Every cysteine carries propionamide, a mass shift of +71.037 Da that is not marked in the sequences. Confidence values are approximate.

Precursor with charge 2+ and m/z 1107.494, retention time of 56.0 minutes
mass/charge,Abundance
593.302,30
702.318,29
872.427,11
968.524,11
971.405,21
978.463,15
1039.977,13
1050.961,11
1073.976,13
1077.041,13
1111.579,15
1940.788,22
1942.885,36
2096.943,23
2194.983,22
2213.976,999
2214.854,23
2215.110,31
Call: CPPGYIGLSCQDCAPGYTR - 60% / another sequence or form - 40%
Peak labels: y5 = 593.302, y17 = 1942.885, b6 = 702.318, b8 = 872.427, parent = 2213.976

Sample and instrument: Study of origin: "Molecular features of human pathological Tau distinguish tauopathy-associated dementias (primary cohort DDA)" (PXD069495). Sample origin: Homo sapiens. Sample conditions: material: cerebral cortex; clinical group: Alzheimer disease; extract: sarkosyl-insoluble fraction. Digestion protease: trypsin. Mass spectrometer used: timsTOF Pro.